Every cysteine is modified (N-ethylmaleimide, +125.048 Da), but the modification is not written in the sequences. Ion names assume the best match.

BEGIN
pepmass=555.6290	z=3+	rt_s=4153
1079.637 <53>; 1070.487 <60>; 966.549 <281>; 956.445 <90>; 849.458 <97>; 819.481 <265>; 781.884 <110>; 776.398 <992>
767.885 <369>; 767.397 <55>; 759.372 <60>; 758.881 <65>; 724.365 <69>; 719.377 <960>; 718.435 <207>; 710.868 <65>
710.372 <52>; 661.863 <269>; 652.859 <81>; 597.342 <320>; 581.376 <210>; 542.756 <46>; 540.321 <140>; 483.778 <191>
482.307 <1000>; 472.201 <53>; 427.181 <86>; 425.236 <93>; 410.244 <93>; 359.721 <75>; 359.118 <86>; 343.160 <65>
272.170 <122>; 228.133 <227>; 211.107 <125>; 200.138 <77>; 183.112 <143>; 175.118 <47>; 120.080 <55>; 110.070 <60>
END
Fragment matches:
y1	175.12
y2	272.17
y4	482.31
y5	581.38
y6	718.44
y6 2+	359.72
y7	819.48
y7 2+	410.24
y8	966.55
y8 2+	483.78
y9	1079.64
y9 2+	540.32
y10 2+	597.34
y11 2+	661.86
y12 2+	719.38
y13 2+	776.40
b2	228.13
b3	343.16
b4	472.20
b9 2+	542.76
y11-H2O 2+	652.86
y12-H2O 2+	710.37
y12-NH3 2+	710.87
y13-H2O 2+	767.40
y13-NH3 2+	767.89
b2-NH3	211.11
a2	200.14
NDE internal	359.12
H immonium	110.07
F immonium	120.08
Candidate: LNDENLFTHVPIPR
P(correct): 99%
Other contenders: none
Elemental formula: C75H117N21O22 | Theoretical neutral mass: 1663.8682 Da | Precursor mass error: -1.8 ppm | Backbone bonds with an ion: 12 of 13 | Neutral mass: 1663.865 Da

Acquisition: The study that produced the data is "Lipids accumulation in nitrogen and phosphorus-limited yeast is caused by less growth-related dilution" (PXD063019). Species in the dataset: Yarrowia lipolytica and Rhodotorula toruloides. Sample conditions: strain: IFO0880; material: cells; method: label-free data-dependent acquisition, Orbitrap Fusion Lumos. Cleaved with trypsin. Fragmentation technique: HCD.